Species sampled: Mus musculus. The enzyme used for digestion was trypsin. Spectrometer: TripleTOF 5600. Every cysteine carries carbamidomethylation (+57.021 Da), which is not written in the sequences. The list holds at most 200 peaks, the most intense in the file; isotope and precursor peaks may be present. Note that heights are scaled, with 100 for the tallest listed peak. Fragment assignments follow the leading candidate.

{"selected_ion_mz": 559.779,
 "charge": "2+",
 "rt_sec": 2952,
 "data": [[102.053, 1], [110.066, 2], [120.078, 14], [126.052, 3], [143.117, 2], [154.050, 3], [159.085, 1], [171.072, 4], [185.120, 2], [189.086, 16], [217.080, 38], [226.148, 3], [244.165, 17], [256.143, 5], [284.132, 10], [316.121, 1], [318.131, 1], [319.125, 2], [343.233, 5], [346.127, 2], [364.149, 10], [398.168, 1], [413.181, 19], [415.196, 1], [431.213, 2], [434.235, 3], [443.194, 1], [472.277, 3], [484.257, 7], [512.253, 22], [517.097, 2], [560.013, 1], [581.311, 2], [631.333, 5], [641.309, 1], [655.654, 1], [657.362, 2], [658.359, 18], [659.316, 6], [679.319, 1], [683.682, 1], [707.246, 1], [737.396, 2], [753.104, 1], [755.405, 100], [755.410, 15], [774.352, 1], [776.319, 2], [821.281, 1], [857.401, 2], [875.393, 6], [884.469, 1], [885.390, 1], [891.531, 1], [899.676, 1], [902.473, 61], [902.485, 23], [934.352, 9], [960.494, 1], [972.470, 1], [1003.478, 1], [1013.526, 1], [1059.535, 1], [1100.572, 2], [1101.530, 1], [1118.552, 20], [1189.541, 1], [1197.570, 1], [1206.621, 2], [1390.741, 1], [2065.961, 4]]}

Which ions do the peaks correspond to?
imm F	120.078
a2	189.086
b2	217.080
y2	244.165
y3	343.233
b3	364.149
PWE internal	413.181
WEV internal	415.196
b4-H2O	443.194
y4	472.277
PWEV internal	512.253
y5	658.359
y6-H2O	737.396
y6	755.410
b6	776.319
b7	875.393
y7-H2O	884.469
y7	902.473
precursor	1118.552

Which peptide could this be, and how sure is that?
#1 SEFPWEVPK	99%

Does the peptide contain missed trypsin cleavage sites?
Missed cleavages: none.

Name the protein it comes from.
S-adenosylmethionine synthase isoform type-1 (Mat1a, Q91X83), residues 384 to 392.